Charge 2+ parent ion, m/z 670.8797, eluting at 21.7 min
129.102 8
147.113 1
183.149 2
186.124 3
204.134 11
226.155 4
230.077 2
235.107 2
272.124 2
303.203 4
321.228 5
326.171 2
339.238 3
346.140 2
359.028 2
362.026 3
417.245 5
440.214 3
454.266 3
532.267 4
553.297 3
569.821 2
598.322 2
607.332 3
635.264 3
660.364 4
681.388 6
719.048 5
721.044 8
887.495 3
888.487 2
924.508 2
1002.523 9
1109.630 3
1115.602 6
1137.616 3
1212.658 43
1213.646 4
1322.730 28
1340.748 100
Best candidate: KPLDNIKDNVGK
Reliability: confident
Elemental formula: C58H101N17O19
Error: -0.8 ppm
Bond coverage: 10 of 11
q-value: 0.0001
Organism: Plasmodium falciparum
Fragment assignments:
| m/z | ion |
|---|---|
| 129.102 | y_1-18 |
| 147.113 | y_1 |
| 186.124 | y_2-18 |
| 204.134 | y_2 |
| 226.155 | b_2 |
| 303.203 | y_3 |
| 321.228 | b_3-18 |
| 326.171 | int PLD |
| 339.238 | b_3 |
| 417.245 | y_4 |
| 440.214 | int PLDN |
| 454.266 | b_4 |
| 532.267 | y_5 |
| 553.297 | int PLDNI |
| 598.322 | y_11-17^2 |
| 660.364 | y_6 |
| 681.388 | b_6 |
| 887.495 | y_8 |
| 924.508 | b_8 |
| 1002.523 | y_9 |
| 1109.630 | a_10 |
| 1115.602 | y_10 |
| 1137.616 | b_10 |
| 1212.658 | y_11 |
| 1340.748 | prec |

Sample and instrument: Biological source: Plasmodium falciparum 3D7. The study tests how inhibiting N-myristoyltransferase with IMP-1002 during schizogony affects protein myristoylation in synchronized blood-stage Plasmodium falciparum. Parasites were metabolically labelled with the myristic acid analogue YnMyr for 11 hours (34 to 45 hours post-invasion) in the presence of IMP-1002 or DMSO. Labelled proteins were click-tagged, enriched on neutravidin and quantified label-free, with 3 biological replicates each injected 3 times. Sample details: strain: 3D7; material: schizont-stage parasites (saponin-lysed infected erythrocytes); treatment: vehicle (DMSO); time: 11 hours labelling, 34 to 45 hours post-invasion; medium: RPMI 1640 with Albumax II; extract: YnMyr-labelled proteins, neutravidin enriched. Proteolytic enzyme: trypsin. The peptides were measured on Q Exactive.